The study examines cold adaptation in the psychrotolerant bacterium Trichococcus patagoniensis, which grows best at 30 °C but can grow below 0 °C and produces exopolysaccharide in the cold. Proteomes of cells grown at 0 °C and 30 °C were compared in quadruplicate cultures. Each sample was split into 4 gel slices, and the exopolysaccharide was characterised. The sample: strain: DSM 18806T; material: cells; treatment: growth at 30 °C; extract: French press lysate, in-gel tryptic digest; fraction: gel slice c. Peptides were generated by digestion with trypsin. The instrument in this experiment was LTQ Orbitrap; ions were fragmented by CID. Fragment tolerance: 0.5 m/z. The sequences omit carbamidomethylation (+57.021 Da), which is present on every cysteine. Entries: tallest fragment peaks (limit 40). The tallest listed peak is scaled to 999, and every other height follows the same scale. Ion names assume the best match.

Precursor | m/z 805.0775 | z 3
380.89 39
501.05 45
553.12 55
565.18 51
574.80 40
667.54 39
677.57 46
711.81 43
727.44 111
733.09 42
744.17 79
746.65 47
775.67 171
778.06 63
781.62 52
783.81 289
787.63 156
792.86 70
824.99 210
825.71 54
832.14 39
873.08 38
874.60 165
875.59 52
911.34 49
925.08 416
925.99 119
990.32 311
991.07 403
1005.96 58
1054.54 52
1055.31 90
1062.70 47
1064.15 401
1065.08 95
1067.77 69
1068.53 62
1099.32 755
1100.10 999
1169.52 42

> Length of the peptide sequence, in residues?
Number of residues: 21.

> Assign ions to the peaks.
* 1099.32 = y19^2
* 925.08 = y16^2
* 1064.15 = y18^2
* 990.32 = y17^2 or b18-18^2
* 824.99 = y14^2
* 775.67 = y13^2
* 874.60 = y15^2
* 727.44 = y19-18^3
* 1055.31 = y18-18^2 or b19-17^2
* 565.18 = b5
* 677.57 = y5
* 711.81 = b13^2

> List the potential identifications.
SQAM(+15.99)MTVVSQTEIAKDIFELR
Confidence: 0.85
Runners-up: SQAMM(+15.99)TVVSQTEIAKDIFELR - 0.15
The fragments leave the site open.

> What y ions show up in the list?
y5, y13, y14, y15, y16, y18 and y19.